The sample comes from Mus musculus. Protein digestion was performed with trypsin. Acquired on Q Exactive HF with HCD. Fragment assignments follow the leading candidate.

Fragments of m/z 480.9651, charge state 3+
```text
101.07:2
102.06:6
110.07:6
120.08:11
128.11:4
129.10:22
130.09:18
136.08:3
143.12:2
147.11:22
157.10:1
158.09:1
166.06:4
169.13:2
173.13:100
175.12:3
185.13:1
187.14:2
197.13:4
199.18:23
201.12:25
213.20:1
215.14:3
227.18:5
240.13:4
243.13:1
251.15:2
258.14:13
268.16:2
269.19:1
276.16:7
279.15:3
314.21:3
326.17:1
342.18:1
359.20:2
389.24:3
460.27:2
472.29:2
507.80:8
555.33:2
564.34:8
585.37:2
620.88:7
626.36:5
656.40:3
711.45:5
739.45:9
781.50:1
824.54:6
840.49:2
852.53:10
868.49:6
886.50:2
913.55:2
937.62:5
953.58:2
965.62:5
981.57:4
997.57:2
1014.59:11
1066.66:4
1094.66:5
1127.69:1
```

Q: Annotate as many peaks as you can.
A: 147.11 y(1), 276.16 y(2), 389.24 y(3), 460.27 y(4), 656.40 y(6), 913.55 y(8), 1014.59 y(9), 507.80 y(9)(2+), 1127.69 y(10), 564.34 y(10)(2+), 620.88 y(11)(2+), 201.12 b(2), 314.21 b(3), 129.10 y(1)-H2O, 130.09 y(1)-NH3, 258.14 y(2)-H2O, 997.57 y(9)-NH3, 173.13 a(2), 169.13 internal-PV-CO, 185.13 internal-AL, 187.14 internal-IT-CO, 197.13 internal-PV, 199.18 internal-LL-CO, 215.14 internal-IT, 227.18 internal-LL, 243.13 internal-LE, 268.16 internal-PVA, 359.20 internal-TTR, 472.29 internal-ITTR, 102.06 immonium E

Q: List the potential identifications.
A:
1. SLLITTRPVALEK | firm, 99%

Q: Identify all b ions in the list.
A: b2 and b3.

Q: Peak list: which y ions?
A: y1, y2, y3, y4, y6, y8, y9, y10 and y11.